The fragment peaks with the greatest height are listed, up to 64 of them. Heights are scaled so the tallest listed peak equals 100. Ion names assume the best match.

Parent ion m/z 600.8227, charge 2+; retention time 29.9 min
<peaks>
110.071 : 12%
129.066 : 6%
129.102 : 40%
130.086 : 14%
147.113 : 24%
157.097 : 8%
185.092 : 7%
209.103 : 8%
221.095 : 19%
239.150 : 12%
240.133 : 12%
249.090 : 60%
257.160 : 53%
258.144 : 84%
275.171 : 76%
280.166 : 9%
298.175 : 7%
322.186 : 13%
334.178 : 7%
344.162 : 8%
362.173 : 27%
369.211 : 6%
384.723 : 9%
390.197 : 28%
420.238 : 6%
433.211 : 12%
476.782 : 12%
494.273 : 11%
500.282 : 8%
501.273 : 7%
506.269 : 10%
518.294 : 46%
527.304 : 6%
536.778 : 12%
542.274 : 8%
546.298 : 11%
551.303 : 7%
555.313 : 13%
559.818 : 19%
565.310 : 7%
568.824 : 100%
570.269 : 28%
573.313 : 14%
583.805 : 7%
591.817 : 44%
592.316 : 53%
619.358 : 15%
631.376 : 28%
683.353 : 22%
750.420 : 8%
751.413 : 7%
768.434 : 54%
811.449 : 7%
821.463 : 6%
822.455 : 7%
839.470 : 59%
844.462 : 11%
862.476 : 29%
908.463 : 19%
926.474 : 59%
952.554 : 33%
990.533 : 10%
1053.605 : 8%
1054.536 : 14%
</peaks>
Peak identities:
568.82: precursor-64^2+
258.14: y(2)-17
275.17: y(2)
249.09: b(2)
839.47: y(7)
926.47: b(8)
768.43: y(6)
257.16: y(2)-18
592.32: precursor-18^2+ 13C
518.29: y(4)
591.82: precursor-18^2+
129.10: y(1)-18
952.55: y(8)
862.48: b(8)-64
390.20: y(3)
570.27: b(5)
631.38: y(5)
362.17: b(3)
147.11: y(1)
683.35: b(6)
908.46: b(8)-18
221.10: a(2)
619.36: b(6)-64
1054.54: b(9)
130.09: y(1)-17
322.19: internal LAH
476.78: y(8)^2+
433.21: b(4)
110.07: Imm-H
494.27: internal HIKD
506.27: b(5)-64
990.53: b(9)-64
384.72: y(6)^2+
209.10: internal AH
542.27: a(5)
1053.61: y(9)
500.28: y(4)-18
344.16: b(3)-18
750.42: y(6)-18
751.41: y(6)-17
334.18: a(3)
298.18: b(3)-64
811.45: b(7)
185.09: b(2)-64
369.21: b(4)-64
420.24: y(7)^2+
821.46: y(7)-18
527.30: y(9)^2+
Candidate peptides:
1. M(ox)TLAHIKDQK | 99%
Modified residues: oxidation on M1; Matched intensity: 88%; Bonds covered: 9 of 9; Source protein: MHC class I polypeptide-related sequence A (MICA, Q29983); Protein positions: 98-107; Observed mass: 1199.631 Da

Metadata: Origin (species): Homo sapiens. Digestion of the proteins employed trypsin. MS/MS fragmentation: HCD.